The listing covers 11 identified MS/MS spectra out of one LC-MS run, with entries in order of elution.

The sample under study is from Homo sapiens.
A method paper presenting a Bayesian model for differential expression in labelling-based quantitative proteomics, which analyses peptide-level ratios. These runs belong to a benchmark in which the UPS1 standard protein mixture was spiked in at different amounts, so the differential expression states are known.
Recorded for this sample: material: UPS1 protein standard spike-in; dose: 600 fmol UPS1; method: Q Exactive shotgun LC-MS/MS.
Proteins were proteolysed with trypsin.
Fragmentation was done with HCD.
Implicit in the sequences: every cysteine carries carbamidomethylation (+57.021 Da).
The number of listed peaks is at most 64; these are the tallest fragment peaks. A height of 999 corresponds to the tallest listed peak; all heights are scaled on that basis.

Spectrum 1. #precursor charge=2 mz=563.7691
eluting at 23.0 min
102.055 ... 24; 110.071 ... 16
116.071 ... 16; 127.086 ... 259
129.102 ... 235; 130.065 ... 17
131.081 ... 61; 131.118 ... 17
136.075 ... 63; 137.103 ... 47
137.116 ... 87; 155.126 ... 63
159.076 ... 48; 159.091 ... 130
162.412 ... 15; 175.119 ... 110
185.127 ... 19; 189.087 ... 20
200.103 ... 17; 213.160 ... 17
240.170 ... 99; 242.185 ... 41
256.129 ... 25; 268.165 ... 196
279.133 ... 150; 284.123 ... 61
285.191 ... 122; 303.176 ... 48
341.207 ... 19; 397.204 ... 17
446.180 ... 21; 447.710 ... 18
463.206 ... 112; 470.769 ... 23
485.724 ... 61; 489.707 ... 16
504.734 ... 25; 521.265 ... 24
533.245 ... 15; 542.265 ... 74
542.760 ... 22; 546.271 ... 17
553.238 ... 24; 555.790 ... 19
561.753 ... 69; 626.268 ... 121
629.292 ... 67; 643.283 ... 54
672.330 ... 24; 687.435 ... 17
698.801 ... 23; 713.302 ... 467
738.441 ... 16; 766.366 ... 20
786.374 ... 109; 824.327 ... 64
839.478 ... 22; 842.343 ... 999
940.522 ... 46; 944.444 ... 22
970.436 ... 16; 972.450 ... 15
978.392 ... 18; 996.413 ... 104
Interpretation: (+43.01)-LKESYCQR
Confidence in the match: 0.99
Close rivals: none
PTMs: carbamylation on the N-terminus
Chemical formula: C46H75N15O16S
Calculated monoisotopic mass: 1125.5237 Da
Protein: Small ubiquitin-related modifier 1 (SUMO1, P63165)
Peak labels:
mz,ion
175.12,y1
303.18,y2
463.21,y3
626.27,y4
713.30,y5
842.34,y6
970.44,y7
485.72,y7^2+
285.19,b2
446.18,y3-NH3
824.33,y6-H2O
268.17,b2-NH3
397.20,b3-NH3
129.10,a1
102.06,imm(E)
136.08,imm(Y)

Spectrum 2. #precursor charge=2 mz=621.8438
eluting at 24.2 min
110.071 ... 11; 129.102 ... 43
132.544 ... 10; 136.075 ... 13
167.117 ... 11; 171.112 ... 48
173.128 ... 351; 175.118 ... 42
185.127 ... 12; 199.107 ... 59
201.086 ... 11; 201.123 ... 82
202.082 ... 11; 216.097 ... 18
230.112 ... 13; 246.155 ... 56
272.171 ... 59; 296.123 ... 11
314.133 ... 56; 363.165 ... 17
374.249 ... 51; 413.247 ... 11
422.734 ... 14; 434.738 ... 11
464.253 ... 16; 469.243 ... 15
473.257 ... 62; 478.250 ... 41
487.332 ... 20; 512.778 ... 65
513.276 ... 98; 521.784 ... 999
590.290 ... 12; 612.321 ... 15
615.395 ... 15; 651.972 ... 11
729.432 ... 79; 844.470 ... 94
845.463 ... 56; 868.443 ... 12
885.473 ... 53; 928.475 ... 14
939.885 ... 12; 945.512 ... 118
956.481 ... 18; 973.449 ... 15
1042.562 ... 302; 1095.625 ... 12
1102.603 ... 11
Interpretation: SIPTDNQIKAR
Confidence in the match: 0.99
Close rivals: none
PTMs: none
Chemical formula: C52H91N17O18
Calculated monoisotopic mass: 1241.6728 Da
Protein: NAD(P)H dehydrogenase [quinone] 1 (NQO1, P15559)
Peak labels:
mz,ion
175.12,y1
246.16,y2
374.25,y3
487.33,y4
615.40,y5
729.43,y6
844.47,y7
422.73,y7^2+
945.51,y8
473.26,y8^2+
1042.56,y9
521.78,y9^2+
201.12,b2
928.48,y8-NH3
464.25,y8-H2O^2+
512.78,y9-H2O^2+
513.28,y9-NH3^2+
173.13,a2
171.11,int(PT-CO)
199.11,int(PT)
296.12,int(PTD-H2O)
314.13,int(PTD)

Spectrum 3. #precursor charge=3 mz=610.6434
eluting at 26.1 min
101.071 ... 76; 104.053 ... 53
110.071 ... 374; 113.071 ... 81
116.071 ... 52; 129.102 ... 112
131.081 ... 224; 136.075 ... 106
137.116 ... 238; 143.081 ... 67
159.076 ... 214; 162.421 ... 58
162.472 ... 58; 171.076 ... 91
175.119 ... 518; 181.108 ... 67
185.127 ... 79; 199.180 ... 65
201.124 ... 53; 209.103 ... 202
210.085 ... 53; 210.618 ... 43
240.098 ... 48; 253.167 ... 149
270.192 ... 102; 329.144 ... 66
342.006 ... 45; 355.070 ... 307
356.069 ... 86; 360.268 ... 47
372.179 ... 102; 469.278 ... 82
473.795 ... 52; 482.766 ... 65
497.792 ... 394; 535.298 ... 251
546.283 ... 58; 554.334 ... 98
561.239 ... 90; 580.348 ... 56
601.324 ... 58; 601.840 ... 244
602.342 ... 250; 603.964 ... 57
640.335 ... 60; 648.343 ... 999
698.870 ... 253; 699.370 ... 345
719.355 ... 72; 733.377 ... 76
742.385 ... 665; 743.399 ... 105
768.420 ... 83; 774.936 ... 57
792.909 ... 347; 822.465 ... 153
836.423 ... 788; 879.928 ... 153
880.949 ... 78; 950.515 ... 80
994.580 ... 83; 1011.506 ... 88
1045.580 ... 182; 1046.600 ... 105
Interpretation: ASSTSTPEPTRKPWER
Confidence in the match: 0.99
Close rivals: none
PTMs: none
Chemical formula: C78H124N24O27
Calculated monoisotopic mass: 1828.9068 Da
Protein: Protein enabled homolog (ENAH, Q8N8S7)
Peak labels:
mz,ion
175.12,y1
535.30,y8^2+
648.34,y10^2+
698.87,y11^2+
742.39,y12^2+
792.91,y13^2+
836.42,y14^2+
159.08,b2
733.38,y12-H2O^2+
329.14,b4-H2O
131.08,a2
699.37,y11^2+ isotope

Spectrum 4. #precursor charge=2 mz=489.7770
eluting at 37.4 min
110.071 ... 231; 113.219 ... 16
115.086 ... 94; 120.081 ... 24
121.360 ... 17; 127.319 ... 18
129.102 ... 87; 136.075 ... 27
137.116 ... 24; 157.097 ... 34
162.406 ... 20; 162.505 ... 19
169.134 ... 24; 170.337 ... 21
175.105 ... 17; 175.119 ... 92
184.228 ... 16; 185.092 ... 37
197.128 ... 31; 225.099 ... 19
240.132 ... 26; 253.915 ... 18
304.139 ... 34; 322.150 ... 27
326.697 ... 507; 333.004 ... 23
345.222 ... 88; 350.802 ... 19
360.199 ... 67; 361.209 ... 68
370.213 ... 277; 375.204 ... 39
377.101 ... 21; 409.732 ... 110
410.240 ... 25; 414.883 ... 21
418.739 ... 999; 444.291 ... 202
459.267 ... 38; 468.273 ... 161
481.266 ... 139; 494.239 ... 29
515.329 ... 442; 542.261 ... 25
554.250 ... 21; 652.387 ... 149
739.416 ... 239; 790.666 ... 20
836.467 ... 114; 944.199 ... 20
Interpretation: (+43.01)-VPSHAVVAR
Confidence in the match: 0.99
Close rivals: none
PTMs: carbamylation on the N-terminus
Chemical formula: C42H71N15O12
Calculated monoisotopic mass: 977.5407 Da
Protein: Lactotransferrin (LTF, P02788)
Peak labels:
mz,ion
175.12,y1
345.22,y3
444.29,y4
515.33,y5
652.39,y6
326.70,y6^2+
739.42,y7
370.21,y7^2+
836.47,y8
418.74,y8^2+
240.13,b2
361.21,y7-H2O^2+
409.73,y8-H2O^2+
115.09,a1
481.27,p-NH3^2+
157.10,int(PS-CO)
185.09,int(PS)
225.10,int(SH)
304.14,int(PSH-H2O)
322.15,int(PSH)
110.07,imm(H)

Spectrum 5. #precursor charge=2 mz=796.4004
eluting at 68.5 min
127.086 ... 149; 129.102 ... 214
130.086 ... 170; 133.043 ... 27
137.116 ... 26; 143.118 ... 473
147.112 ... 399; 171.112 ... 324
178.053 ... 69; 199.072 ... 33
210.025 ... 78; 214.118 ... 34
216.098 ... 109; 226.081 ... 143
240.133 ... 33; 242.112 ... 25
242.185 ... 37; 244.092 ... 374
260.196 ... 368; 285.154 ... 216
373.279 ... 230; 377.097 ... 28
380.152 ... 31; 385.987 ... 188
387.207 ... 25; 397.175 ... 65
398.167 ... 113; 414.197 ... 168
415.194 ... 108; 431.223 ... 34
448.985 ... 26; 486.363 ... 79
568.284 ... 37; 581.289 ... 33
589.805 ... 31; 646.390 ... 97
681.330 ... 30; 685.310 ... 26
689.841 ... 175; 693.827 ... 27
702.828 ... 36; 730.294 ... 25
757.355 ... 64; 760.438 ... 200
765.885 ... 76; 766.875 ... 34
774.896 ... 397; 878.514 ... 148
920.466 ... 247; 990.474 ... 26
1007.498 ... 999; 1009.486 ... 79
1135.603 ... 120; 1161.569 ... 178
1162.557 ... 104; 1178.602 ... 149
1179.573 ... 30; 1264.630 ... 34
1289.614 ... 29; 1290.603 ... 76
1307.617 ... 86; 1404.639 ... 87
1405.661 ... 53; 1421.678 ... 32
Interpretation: AVNEK(+43.01)SCNCLLLK
Confidence in the match: 0.99
Close rivals: none
PTMs: carbamylation on K5
Chemical formula: C65H114N20O22S2
Calculated monoisotopic mass: 1590.7858 Da
Protein: Alpha-enolase (ENO1, P06733)
Peak labels:
mz,ion
147.11,y1
260.20,y2
373.28,y3
486.36,y4
646.39,y5
760.44,y6
920.47,y7
1007.50,y8
1178.60,y9
589.81,y9^2+
1421.68,y11
171.11,b2
285.15,b3
414.20,b4
129.10,y1-H2O
130.09,y1-NH3
242.19,y2-H2O
990.47,y8-NH3
1161.57,y9-NH3
581.29,y9-NH3^2+
1290.60,y10-NH3
702.83,y11-NH3^2+
143.12,a2
214.12,int(VN)
216.10,int(NE-CO)
226.08,int(NE-H2O)
244.09,int(NE)
387.21,int(CLL)
415.19,int(NEK(+43.01))
133.04,imm(C(cam))

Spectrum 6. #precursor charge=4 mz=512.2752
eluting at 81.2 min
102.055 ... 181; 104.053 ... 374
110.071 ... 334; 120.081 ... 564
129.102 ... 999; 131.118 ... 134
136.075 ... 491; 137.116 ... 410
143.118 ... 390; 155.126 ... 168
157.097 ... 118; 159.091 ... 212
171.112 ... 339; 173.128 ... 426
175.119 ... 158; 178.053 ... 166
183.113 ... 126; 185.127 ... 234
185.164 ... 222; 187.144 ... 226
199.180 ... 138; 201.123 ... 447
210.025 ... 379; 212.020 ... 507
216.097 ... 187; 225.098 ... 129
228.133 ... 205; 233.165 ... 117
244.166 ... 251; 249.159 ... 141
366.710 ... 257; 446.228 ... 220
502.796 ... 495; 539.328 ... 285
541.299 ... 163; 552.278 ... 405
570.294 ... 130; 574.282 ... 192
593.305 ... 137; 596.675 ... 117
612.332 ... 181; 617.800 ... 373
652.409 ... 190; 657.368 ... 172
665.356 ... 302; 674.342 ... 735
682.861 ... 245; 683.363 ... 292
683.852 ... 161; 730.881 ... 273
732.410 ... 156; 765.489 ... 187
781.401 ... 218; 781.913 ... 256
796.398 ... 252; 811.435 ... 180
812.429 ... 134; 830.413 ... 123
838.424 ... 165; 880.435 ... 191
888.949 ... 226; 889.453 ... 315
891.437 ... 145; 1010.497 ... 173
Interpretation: LGVTNTIISHYDGRQFPK
Confidence in the match: 0.99
Close rivals: none
PTMs: none
Chemical formula: C92H144N26O27
Calculated monoisotopic mass: 2045.0694 Da
Protein: 28S rRNA (cytosine(4447)-C(5))-methyltransferase (NOP2, P46087)
Peak labels:
mz,ion
244.17,y2
732.41,y6
366.71,y6^2+
1010.50,y8
574.28,y9^2+
617.80,y10^2+
674.34,y11^2+
730.88,y12^2+
781.40,y13^2+
838.42,y14^2+
888.95,y15^2+
171.11,b2
129.10,y1-H2O
830.41,y7-NH3
880.44,y15-NH3^2+
143.12,a2
110.07,imm(H)
120.08,imm(F)
136.08,imm(Y)
889.45,y15^2+ isotope

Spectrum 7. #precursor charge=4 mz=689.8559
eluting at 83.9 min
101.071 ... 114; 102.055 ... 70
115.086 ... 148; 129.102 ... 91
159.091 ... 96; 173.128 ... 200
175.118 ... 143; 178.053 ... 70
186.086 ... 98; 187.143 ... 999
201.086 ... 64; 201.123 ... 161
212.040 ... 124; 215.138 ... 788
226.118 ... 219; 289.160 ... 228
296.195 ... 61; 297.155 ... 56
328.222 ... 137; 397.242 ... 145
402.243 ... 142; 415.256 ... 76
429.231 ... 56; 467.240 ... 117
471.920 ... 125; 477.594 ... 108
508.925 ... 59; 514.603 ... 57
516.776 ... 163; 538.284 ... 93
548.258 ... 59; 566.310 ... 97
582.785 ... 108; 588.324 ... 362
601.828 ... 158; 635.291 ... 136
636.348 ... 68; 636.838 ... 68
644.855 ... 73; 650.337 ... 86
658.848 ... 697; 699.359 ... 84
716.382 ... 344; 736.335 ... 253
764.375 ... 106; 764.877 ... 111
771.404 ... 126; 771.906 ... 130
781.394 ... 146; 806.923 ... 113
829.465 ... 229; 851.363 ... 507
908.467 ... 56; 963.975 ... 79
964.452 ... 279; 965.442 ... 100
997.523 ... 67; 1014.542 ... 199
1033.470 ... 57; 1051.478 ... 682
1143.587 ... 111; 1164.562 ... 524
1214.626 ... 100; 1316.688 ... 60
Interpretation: TPSDKPVAHVVANPQAEGQLQWLNR as its M+1 isotope
Confidence in the match: 0.85
Close rivals: none
PTMs: none
Chemical formula: C121H191N37O37
Calculated monoisotopic mass: 2754.4202 Da
Protein: Tumor necrosis factor (TNF, P01375)
Peak labels:
mz,ion
175.12,y1
289.16,y2
402.24,y3
588.32,y4
716.38,y5
829.47,y6
1014.54,y8
1143.59,y9
1214.63,y10
467.24,b9^2+
516.78,b10^2+
566.31,b11^2+
601.83,b12^2+
1316.69,b13
658.85,b13^2+
471.92,b14^3+
771.40,b15^2+
514.60,b15^3+
806.92,b16^2+
538.28,b16^3+
963.98,b19^2+
699.36,y5-NH3
997.52,y8-NH3
650.34,b13-NH3^2+
297.16,int(PQA)
101.07,imm(Q)
102.06,imm(E)
159.09,imm(W)
771.91,b15^2+ isotope

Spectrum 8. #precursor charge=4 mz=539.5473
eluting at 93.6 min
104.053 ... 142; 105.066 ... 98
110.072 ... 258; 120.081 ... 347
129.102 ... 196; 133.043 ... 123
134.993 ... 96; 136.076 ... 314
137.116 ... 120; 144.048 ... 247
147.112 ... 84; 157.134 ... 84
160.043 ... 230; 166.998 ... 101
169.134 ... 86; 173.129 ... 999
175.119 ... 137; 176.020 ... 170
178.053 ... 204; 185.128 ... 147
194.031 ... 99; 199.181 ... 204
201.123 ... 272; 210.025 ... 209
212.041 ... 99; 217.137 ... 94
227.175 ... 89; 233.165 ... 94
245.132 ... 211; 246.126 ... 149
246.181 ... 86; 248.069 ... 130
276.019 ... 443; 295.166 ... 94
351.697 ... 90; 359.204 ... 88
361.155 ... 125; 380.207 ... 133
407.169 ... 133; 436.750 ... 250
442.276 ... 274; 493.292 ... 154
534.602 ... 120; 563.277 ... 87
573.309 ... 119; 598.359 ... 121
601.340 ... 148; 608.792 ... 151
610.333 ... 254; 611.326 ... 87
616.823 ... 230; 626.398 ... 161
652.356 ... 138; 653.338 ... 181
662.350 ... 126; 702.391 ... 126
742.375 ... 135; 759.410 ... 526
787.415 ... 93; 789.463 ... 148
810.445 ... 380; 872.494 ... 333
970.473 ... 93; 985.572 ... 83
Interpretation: SLLRQPDISCILGTGGKSPR
Confidence in the match: 0.99
Close rivals: none
PTMs: only the fixed ones
Chemical formula: C91H159N29O29S
Calculated monoisotopic mass: 2154.1579 Da
Protein: Nuclear pore complex protein Nup107 (NUP107, P57740)
Peak labels:
mz,ion
175.12,y1
359.20,y3
601.34,y6
702.39,y7
351.70,y7^2+
759.41,y8
380.21,y8^2+
872.49,y9
436.75,y9^2+
985.57,y10
493.29,y10^2+
573.31,y11^2+
616.82,y12^2+
652.36,y18^3+
201.12,b2
598.36,b5
810.45,b7
742.38,y8-NH3
173.13,a2
361.16,int(ISC)
133.04,imm(C(cam))

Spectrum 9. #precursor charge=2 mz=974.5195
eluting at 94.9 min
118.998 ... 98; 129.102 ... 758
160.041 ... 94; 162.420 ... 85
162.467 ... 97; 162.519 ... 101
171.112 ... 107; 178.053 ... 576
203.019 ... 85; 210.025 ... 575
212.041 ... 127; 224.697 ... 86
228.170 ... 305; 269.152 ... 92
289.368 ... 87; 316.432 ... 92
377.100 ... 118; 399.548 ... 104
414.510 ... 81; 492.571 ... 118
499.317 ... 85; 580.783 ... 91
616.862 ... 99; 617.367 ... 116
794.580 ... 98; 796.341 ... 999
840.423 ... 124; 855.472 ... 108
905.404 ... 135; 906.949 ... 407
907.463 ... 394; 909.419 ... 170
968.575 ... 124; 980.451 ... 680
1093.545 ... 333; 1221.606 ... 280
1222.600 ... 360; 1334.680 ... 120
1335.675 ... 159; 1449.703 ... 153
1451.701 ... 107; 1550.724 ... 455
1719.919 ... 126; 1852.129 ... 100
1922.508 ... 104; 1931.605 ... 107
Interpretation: AVVKTDIQIALPSGCYGR
Confidence in the match: 0.90
Close rivals: none
PTMs: only the fixed ones
Chemical formula: C85H142N24O26S
Calculated monoisotopic mass: 1947.0248 Da
Protein: Deoxyuridine 5'-triphosphate nucleotidohydrolase, mitochondrial (DUT, P33316)
Peak labels:
mz,ion
796.34,y7
909.42,y8
980.45,y9
1093.55,y10
1221.61,y11
1334.68,y12
1449.70,y13
171.11,b2
499.32,b5
968.58,b9
616.86,b12-NH3^2+
617.37,b12-NH3^2+ isotope
1222.60,y11 isotope
1335.68,y12 isotope

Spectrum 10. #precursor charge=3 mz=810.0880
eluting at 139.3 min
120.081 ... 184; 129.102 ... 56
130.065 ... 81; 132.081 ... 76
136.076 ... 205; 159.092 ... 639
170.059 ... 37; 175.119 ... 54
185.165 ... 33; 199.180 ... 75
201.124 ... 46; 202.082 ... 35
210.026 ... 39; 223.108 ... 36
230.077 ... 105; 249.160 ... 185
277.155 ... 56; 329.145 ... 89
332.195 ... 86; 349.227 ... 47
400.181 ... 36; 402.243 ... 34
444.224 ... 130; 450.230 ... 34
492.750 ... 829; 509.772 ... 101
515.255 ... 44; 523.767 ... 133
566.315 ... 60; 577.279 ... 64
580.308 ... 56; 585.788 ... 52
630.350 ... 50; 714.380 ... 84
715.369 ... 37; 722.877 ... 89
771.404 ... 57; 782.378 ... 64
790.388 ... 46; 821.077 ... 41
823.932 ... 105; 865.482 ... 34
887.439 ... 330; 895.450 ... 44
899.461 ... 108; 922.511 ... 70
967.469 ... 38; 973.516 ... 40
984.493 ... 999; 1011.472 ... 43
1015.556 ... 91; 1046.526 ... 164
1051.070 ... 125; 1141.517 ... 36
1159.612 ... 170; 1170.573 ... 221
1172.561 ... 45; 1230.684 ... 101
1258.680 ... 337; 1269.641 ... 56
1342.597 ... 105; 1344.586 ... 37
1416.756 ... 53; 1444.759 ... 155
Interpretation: LIDRTN(+0.98)ANFLVWPPCVEVQR
Confidence in the match: 0.95
Close rivals: none
PTMs: deamidation on N6
Chemical formula: C109H170N30O31S
Calculated monoisotopic mass: 2427.2369 Da
Protein: Platelet-derived growth factor subunit B (PDGFB, P01127)
Peak labels:
mz,ion
175.12,y1
402.24,y3
790.39,y6
887.44,y7
444.22,y7^2+
984.49,y8
492.75,y8^2+
1170.57,y9
585.79,y9^2+
1269.64,y10
714.38,b6
899.46,b8
450.23,b8^2+
1046.53,b9
523.77,b9^2+
1159.61,b10
580.31,b10^2+
1258.68,b11
1444.76,b12
722.88,b12^2+
771.40,b13^2+
967.47,y8-NH3
577.28,y9-NH3^2+
515.26,b9-NH3^2+
199.18,a2
1230.68,a11
1416.76,a12
120.08,imm(F)
159.09,imm(W)

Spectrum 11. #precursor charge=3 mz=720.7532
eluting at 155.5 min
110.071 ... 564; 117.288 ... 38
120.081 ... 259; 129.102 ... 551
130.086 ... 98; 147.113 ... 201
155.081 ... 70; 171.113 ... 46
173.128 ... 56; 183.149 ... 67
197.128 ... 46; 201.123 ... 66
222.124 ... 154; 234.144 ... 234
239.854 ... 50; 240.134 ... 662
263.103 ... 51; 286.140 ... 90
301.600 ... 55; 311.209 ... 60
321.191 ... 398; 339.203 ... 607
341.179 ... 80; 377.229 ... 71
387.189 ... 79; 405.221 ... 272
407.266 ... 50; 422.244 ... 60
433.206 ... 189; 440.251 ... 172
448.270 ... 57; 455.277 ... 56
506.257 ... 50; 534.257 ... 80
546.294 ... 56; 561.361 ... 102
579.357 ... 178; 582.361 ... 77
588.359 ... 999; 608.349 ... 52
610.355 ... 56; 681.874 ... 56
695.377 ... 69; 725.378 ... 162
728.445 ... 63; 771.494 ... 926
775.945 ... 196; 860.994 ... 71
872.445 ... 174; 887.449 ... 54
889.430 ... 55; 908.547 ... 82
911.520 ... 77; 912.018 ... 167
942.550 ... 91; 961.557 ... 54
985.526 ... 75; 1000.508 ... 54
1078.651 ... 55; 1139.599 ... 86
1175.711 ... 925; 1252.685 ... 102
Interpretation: (-17.03)-QKVTGLDFIPGLHPILTLSK
Confidence in the match: 0.99
Close rivals: none
PTMs: cyclisation to pyroglutamate on the N-terminus
Chemical formula: C102H166N24O27
Calculated monoisotopic mass: 2159.2354 Da
Protein: Leptin (LEP, P41159)
Peak labels:
mz,ion
147.11,y1
234.14,y2
448.27,y4
561.36,y5
771.49,y7
908.55,y8
1078.65,y10
1175.71,y11
588.36,y11^2+
775.95,y14^2+
860.99,y16^2+
911.52,y17^2+
240.13,b2
339.20,b3
440.25,b4
610.36,b6
725.38,b7
872.45,b8
985.53,b9
1139.60,b11
1252.69,b12
695.38,b13^2+
129.10,y1-H2O
130.09,y1-NH3
579.36,y11-H2O^2+
222.12,b2-H2O
321.19,b3-H2O
422.24,b4-H2O
311.21,a3
582.36,a6
155.08,int(PG)
171.11,int(GL)
173.13,int(VT-CO)
201.12,int(VT)
263.10,int(DF)
286.14,int(GLD)
405.22,int(PGLH)
433.21,int(GLDF)
110.07,imm(H)
120.08,imm(F)